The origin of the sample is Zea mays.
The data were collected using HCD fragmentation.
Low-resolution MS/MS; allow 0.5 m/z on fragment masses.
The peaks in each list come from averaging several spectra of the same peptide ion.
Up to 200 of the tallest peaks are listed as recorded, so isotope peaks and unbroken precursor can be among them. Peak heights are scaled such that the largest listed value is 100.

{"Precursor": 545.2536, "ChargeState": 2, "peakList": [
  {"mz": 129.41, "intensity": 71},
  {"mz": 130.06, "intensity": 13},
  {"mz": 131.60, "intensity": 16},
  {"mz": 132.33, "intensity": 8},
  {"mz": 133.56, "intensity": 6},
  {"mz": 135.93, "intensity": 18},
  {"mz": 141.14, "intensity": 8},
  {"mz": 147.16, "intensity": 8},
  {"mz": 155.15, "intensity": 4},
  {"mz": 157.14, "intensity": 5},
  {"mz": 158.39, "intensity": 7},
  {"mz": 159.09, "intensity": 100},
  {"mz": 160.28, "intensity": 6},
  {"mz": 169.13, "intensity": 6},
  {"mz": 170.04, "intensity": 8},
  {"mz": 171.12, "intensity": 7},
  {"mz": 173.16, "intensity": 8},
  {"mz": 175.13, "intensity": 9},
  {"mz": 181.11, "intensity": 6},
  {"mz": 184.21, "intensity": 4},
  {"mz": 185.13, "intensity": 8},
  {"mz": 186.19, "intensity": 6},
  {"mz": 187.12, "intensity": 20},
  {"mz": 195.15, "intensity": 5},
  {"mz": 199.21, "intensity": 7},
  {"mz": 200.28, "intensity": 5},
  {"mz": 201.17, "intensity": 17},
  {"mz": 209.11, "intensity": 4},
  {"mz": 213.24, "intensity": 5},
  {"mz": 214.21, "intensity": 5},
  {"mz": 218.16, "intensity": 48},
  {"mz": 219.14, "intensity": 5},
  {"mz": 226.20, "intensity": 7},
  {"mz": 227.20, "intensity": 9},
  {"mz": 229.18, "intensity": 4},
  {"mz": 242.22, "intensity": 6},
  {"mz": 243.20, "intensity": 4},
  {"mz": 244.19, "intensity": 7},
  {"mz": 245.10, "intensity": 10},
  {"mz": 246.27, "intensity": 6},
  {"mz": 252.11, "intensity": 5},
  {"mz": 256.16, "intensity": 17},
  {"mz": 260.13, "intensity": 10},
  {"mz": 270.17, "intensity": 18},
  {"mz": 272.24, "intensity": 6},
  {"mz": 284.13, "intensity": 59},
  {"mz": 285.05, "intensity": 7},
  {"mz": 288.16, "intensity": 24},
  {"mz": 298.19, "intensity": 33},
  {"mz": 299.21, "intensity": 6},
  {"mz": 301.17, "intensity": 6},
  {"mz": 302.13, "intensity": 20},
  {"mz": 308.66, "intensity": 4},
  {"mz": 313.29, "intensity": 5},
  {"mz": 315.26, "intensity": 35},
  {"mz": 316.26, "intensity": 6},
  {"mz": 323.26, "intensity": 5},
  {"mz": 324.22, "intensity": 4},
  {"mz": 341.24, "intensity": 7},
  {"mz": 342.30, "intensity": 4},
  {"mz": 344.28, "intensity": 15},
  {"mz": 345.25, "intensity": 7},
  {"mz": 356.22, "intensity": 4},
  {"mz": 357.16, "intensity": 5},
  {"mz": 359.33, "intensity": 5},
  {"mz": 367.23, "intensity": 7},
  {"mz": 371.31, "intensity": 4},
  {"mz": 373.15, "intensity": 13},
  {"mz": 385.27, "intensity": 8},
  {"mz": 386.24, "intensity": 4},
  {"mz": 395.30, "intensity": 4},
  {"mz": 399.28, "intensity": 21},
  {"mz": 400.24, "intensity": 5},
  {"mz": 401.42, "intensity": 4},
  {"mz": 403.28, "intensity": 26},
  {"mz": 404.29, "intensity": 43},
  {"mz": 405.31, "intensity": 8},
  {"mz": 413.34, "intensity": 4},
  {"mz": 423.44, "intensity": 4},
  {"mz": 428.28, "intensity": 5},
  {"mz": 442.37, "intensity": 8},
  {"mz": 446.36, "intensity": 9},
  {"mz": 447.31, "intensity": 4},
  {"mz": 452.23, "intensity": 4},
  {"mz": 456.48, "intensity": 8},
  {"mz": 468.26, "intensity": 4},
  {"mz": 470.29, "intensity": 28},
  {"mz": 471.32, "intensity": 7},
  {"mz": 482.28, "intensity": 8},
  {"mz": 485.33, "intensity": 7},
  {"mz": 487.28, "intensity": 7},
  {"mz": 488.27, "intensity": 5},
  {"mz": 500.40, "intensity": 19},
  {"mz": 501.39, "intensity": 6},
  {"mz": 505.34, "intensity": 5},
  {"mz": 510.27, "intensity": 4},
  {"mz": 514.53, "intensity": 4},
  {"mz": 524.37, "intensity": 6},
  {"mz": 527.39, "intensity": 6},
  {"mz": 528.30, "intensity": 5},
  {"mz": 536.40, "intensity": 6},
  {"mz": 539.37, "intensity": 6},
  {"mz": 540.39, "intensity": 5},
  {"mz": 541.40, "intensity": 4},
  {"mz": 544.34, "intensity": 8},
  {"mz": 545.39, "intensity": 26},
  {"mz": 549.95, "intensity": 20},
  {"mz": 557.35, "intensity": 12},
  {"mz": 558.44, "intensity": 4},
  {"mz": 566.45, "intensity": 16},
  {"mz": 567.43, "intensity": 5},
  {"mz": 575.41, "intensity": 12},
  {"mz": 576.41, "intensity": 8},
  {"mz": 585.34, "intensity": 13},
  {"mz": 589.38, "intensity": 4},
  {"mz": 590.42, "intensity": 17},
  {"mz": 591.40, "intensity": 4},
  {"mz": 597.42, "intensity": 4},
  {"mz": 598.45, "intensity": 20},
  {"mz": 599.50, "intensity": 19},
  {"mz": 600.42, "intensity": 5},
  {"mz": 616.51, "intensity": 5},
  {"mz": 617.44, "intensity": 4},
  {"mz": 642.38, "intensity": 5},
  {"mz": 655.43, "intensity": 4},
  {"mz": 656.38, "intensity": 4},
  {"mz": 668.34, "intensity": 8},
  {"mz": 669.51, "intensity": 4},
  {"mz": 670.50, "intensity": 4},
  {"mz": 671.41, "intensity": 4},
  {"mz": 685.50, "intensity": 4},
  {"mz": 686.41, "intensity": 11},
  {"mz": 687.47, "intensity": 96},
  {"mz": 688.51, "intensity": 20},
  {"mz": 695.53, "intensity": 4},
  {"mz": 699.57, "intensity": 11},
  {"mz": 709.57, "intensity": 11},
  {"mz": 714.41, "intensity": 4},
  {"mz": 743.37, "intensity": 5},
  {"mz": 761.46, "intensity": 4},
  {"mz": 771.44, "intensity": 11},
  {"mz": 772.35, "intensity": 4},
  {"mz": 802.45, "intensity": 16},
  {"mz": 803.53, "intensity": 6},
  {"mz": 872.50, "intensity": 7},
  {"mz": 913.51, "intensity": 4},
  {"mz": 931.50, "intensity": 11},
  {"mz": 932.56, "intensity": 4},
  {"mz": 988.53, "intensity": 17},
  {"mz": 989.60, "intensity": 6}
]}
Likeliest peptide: TGEDPWWKA (almost certain)
Mods: none | Molecular formula: C51H68N12O15 | Calculated mass: 1088.4927 Da | Residues the ladder does not order: K8-A9
Peak identities: 218.16 y2+, 404.29 y3+, 590.42 y4+, 687.47 y5+, 344.28 y5++, 802.45 y6+, 931.50 y7+, 988.53 y8+, 288.16 b3+, 403.28 b4+, 500.40 b5+, 686.41 b6+, 872.50 b7+, 201.17 y2-NH3+, 913.51 y7-H2O+, 141.14 b2-H2O+, 270.17 b3-H2O+, 385.27 b4-H2O+, 482.28 b5-H2O+, 668.34 b6-H2O+, 260.13 a3+, 405.31 y3+ 13C, 501.39 b5+ 13C, 591.40 y4+ 13C, 669.51 b6-H2O+ 13C, 688.51 y5+ 13C, 803.53 y6+ 13C, 932.56 y7+ 13C, 989.60 y8+ 13C